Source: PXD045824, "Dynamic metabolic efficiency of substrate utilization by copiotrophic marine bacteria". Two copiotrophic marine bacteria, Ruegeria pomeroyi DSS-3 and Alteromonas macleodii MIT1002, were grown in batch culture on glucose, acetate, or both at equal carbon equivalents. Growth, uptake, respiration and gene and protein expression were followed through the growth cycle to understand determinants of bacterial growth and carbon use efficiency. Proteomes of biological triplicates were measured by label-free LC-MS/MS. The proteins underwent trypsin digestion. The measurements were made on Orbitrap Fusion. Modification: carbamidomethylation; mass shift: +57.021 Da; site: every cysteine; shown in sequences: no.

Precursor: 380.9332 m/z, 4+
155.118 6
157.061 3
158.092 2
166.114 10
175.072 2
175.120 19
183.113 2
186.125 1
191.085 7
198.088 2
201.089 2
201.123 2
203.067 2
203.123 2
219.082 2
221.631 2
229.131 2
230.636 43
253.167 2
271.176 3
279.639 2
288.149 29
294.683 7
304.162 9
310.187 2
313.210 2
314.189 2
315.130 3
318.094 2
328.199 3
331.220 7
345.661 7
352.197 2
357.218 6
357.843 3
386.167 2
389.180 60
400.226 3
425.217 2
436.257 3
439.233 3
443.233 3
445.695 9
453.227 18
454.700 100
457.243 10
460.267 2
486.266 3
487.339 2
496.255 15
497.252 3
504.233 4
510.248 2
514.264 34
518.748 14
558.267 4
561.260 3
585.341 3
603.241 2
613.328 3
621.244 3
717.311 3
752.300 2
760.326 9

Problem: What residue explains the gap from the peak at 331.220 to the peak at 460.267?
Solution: Here the gap is 129.047, a match for glutamate (E) with its residue mass of 129.043.

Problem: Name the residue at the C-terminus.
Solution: R (arginine).

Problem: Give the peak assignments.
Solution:
| m/z | ion |
|---|---|
| 175.120 | y1 +R |
| 331.220 | y2 +R |
| 166.114 | y2 2+ |
| 460.267 | y3 +E |
| 230.636 | y3 2+ |
| 288.149 | y4 2+ +D |
| 345.661 | y5 2+ +D |
| 389.180 | y6 2+ +S |
| 454.700 | y7 2+ +M |
| 504.233 | y8 2+ +V |
| 561.260 | y10 2+ +GG |
| 271.176 | b3 +KAA |
| 400.226 | b4 +E |
| 457.243 | b5 +G |
| 514.264 | b6 +G |
| 613.328 | b7 +V |
| 158.092 | y1-NH3 |
| 313.210 | y2-H2O |
| 443.233 | y3-NH3 |
| 221.631 | y3-H2O 2+ |
| 558.267 | y4-NH3 |
| 279.639 | y4-NH3 2+ |
| 760.326 | y6-NH3 |
| 445.695 | y7-H2O 2+ |
| 183.113 | b2-NH3 |
| 253.167 | b3-H2O |
| 439.233 | b5-H2O |
| 496.255 | b6-H2O |
| 486.266 | a6 |
| 585.341 | a7 |
| 175.072 | int SD-CO |
| 191.085 | int MS-CO |
| 201.089 | int AE |
| 203.067 | int SD |
| 219.082 | int MS |
| 315.130 | int AEGG |
| 318.094 | int SDD |

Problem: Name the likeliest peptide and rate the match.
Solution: KAAEGGVMSDDERR
Chance of being right: 0.99

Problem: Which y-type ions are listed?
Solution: y1, y2, y3, y4, y5, y6, y7, y8 and y10.

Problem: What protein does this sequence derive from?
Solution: Cytoplasmic protein (SPO3566, Q5LMJ7, Ruegeria pomeroyi), residues 174 to 187.

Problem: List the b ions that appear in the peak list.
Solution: b3, b4, b5, b6 and b7.

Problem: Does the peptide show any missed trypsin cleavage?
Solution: The missed-cleavage count is 2, with no cut after K1 and R13.